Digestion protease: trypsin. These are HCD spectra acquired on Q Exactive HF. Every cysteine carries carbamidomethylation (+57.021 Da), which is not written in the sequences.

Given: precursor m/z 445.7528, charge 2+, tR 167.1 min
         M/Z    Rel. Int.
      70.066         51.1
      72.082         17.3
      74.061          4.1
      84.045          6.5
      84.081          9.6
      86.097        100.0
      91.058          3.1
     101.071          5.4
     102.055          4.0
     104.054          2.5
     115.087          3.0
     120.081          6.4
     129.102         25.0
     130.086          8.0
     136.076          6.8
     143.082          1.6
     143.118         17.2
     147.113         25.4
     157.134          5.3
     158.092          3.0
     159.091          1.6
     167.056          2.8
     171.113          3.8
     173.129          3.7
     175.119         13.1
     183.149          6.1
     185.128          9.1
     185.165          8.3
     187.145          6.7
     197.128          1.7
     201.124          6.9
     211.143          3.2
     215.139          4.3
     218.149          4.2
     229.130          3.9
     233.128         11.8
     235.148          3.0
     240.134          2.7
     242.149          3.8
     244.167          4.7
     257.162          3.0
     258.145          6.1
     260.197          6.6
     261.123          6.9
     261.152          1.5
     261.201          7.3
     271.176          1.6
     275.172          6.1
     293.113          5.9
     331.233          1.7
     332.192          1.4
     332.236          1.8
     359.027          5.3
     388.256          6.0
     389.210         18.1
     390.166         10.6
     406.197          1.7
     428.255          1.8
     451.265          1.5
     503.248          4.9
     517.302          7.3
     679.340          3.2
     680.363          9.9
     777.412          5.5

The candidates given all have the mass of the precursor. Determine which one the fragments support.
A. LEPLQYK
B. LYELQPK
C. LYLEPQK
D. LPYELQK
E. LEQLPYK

D

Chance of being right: 0.99
Fragment matches:
ion	m/z
L/I immonium	86.10
P immonium	70.07
y1	147.11
y1-H2O	129.10
y6^2+	389.21
PY-CO internal	233.13
PYE internal	390.17
y5	680.36
K-NH3 immonium	84.08
y1-NH3	130.09
y4	517.30
PY internal	261.12
Y immonium	136.08
E-H2O immonium	84.05
y2	275.17
y2-NH3	258.15
a2	183.15
y3	388.26
YE internal	293.11
y6	777.41
Q immonium	101.07
b4	503.25
E immonium	102.06
LQ internal	242.15
b2	211.14
y2-H2O	257.16
YEL internal	406.20